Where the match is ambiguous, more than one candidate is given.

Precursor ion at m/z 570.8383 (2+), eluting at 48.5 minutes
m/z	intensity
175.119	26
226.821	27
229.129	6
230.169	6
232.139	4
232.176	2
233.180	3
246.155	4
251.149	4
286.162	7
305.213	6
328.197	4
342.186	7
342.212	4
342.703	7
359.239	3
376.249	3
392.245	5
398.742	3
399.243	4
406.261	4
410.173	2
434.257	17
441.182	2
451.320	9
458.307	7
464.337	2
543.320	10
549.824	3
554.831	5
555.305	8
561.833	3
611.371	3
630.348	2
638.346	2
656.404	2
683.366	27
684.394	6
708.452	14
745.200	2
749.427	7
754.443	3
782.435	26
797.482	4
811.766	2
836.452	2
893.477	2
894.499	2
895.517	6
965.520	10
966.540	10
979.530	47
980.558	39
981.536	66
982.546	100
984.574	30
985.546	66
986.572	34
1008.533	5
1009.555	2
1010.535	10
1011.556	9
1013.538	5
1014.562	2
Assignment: [TMTpro]-SYQVIAR
Estimated probability: 0.65
Could also be: [TMTpro]-SYQVLAR, probability 0.35
Observed mass: 1139.662 Da
Peaks accounted for for the first candidate: y(1) = 175.119; y(2) = 246.155; y(3) = 359.239; y(4) = 458.307; y(6) = 749.427; b(1) = 392.245; b(2) = 555.305; b(3) = 683.366; b(4) = 782.435; b(5) = 895.517; y(2)-17 = 229.129; y(3)-17 = 342.212; a(4) = 754.443; prec-18(2+) = 561.833; intact tag = 305.213

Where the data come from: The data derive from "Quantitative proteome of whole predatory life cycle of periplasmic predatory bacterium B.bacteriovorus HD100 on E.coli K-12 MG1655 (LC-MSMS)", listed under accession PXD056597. Derived from Bdellovibrio bacteriovorus HD100. Proteolysis was carried out with trypsin. These spectra were measured on Orbitrap Fusion Lumos.